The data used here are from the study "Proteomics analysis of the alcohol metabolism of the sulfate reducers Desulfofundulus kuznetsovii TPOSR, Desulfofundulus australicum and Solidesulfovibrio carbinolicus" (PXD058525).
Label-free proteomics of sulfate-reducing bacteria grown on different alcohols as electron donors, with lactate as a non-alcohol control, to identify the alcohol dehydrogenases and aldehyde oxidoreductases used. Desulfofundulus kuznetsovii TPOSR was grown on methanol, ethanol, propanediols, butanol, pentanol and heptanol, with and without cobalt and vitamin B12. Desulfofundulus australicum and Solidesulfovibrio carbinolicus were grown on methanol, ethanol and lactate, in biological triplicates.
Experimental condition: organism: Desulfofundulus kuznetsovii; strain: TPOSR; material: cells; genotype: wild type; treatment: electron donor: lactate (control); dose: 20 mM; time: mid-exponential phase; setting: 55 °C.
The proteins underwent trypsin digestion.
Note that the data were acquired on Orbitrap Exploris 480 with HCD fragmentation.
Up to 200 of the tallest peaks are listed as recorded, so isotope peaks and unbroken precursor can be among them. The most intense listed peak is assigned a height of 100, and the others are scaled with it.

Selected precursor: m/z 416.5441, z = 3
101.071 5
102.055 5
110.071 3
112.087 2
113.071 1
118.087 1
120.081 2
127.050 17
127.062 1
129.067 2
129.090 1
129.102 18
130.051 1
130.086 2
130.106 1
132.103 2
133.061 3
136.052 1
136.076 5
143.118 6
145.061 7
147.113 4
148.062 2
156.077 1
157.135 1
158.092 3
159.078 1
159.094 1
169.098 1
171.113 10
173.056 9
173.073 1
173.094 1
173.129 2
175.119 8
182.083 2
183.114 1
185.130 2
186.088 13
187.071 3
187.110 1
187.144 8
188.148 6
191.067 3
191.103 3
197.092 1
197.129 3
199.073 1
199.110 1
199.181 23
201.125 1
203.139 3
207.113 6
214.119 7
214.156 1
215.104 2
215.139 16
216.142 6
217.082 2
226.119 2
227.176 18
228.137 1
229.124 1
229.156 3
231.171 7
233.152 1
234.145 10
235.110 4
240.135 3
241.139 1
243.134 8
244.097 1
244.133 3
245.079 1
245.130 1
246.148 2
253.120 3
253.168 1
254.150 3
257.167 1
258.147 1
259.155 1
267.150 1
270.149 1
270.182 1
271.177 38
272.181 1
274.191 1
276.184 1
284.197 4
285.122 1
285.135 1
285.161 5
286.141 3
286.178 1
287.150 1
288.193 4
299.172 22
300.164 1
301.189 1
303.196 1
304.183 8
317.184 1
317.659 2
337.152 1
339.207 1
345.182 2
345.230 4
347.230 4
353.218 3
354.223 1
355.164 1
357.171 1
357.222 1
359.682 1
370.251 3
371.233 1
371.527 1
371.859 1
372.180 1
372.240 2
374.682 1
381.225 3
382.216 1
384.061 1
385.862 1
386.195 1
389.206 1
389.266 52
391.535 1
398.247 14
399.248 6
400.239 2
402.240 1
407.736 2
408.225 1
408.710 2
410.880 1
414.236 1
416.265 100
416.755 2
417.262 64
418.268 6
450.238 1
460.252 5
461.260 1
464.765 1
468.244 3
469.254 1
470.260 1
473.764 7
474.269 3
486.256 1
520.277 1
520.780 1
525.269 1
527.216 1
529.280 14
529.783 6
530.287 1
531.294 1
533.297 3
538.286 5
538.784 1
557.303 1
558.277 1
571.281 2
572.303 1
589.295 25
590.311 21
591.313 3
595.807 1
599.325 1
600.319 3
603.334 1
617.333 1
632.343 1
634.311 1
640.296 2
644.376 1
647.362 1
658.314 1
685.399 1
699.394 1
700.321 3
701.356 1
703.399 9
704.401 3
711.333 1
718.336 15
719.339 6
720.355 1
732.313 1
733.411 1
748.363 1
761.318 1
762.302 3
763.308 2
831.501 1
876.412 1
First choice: GDEDKLGDALSK (firm, 99%)
Modified residues: none; Elemental formula: C51H86N14O22; Calculated monoisotopic mass: 1246.6041 Da; Matched intensity: 17%; Bonds covered: 10 of 11; Neutral mass: 1246.610 Da; Order taken from the database: D8-A9
What each peak is:
mz,ion
102.055,immonium E
129.102,y1-H2O+
130.086,y1-NH3+
130.106,y1-H2O+ 13C
145.061,a2+
147.113,y1+
173.056,b2+
201.125,y4-NH3++
234.145,y2+
258.147,y5-H2O++
267.150,y5++
287.150,y6-NH3++
347.230,y3+
407.736,y8-NH3++
473.764,y9++
474.269,y9++ 13C
527.216,b5-H2O+
529.280,y10-H2O++
529.783,y10-H2O++ 13C
530.287,y10-H2O++ 13C2
533.297,y5+
538.286,y10++
538.784,y10++ 13C
572.303,y6-H2O+
590.311,y6+
591.313,y6+ 13C
595.807,y11++
640.296,b6-H2O+
703.399,y7+
704.401,y7+ 13C
831.501,y8+